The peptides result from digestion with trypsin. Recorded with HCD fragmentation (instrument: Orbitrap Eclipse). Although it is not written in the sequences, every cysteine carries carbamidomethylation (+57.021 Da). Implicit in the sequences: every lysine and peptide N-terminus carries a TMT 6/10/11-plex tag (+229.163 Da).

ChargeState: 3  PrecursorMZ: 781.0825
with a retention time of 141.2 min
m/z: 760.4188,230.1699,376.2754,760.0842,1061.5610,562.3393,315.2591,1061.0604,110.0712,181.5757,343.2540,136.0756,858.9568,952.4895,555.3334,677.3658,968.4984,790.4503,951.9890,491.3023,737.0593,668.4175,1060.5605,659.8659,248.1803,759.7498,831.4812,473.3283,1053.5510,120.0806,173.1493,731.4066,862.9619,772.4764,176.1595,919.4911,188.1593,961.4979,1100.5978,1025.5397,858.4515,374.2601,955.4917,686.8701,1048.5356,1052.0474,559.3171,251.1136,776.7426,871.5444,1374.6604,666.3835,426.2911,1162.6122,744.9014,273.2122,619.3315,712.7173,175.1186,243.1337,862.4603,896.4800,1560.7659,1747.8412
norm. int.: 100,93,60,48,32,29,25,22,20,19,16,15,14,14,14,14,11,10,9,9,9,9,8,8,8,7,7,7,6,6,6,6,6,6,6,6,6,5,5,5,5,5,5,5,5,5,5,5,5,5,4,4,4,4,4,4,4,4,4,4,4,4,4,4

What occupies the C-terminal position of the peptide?
K (lysine).

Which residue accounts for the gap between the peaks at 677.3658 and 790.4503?
For a gap of 113.0845, the match is leucine or isoleucine (L/I), with residue mass 113.0841.

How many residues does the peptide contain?
Residues: 15.

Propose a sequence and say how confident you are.
* LM[+15.9949]ELYERLEELDADK, very strong

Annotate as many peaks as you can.
Imm-Y = 136.0756; whole tag = 230.1699; a1 = 315.2591; b1 = 343.2540; y1 = 376.2754; b2-CH4SO = 426.2911; y2 = 491.3023; b3-CH4SO = 555.3334; y3 = 562.3393; b3 = 619.3315; b4-CH4SO = 668.4175; y4 = 677.3658; precursor-CH4SO(3+) = 759.7498; y5 = 790.4503; b5-CH4SO = 831.4812; y6 = 919.4911; y7 = 1048.5356; b7-H2O = 1162.6122

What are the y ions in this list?
y1, y2, y3, y4, y5, y6 and y7.

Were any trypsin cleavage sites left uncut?
1 skipped, after R7.